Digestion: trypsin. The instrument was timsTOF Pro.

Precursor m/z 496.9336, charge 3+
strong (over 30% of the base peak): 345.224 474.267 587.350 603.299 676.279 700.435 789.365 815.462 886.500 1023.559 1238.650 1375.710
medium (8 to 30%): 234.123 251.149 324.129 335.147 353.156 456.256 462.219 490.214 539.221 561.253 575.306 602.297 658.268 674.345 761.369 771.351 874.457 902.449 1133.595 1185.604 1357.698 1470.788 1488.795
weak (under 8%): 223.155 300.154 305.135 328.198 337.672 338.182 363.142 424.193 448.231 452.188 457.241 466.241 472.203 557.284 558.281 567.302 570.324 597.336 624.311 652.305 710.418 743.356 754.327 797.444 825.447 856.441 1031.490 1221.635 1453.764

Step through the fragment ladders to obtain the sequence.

A neutral mass of 1487.779 Da follows from the precursor at m/z 496.9336 with charge 3+.

y series | from C-terminus | start H2O + H+ (19.018):
y ion 345.224: +326.206 = a gap, left open
y ion 474.267: +129.043 = E
y ion 587.350: +113.083 = L/I
y ion 700.435: +113.085 = L/I
y ion 815.462: +115.027 = D
y ion 886.500: +71.038 = A
y ion 1023.559: +137.059 = H
y ion 1238.650: +215.091 = perhaps N + T, or Q + S (order unknown)
y ion 1375.710: +137.060 = H
Difference between MH+ and the last y ion: 113.08 = L/I

Beginning at a proton (1.007), read the b ions from the N-terminus:
b2 251.149: +250.142 = perhaps H + L/I (order unknown)
b3 338.182: +87.033 = S
b4 466.241: +128.059 = Q
b5 603.299: +137.058 = H
b ion 789.365: +186.066 = perhaps W, or A + D, or E + G (order unknown)
b ion 902.449: +113.084 = L/I

Sequence with mass gaps: LHSQHADLLE[gap 326.206]. Each L may be isoleucine.

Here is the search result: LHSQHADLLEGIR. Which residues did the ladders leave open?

GIR accounts for the 326.206 gap (calc. 326.207).
Calculated mass 1487.784 Da; observed 1487.779 Da.

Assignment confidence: 99%
Peak identities:
345.22  y3
474.27  y4
587.35  y5
700.44  y6
815.46  y7
886.50  y8
1023.56  y9
1238.65  y11
1375.71  y12
251.15  b2
338.18  b3
466.24  b4
603.30  b5
337.67  b6²⁺
789.37  b7
902.45  b8
328.20  y3-NH3
456.26  y4-H2O
457.24  y4-NH3
570.32  y5-NH3
797.44  y7-H2O
567.30  y10-H2O²⁺
1357.70  y12-H2O
448.23  b4-H2O
771.35  b7-H2O
223.16  a2
575.31  a5
761.37  a7
874.46  a8
1488.80  precursor
300.15  ADL internal
324.13  HAD internal
335.15  HSQ-H2O internal
353.16  HSQ internal
424.19  SQHA internal
452.19  QHAD internal
490.21  HSQH internal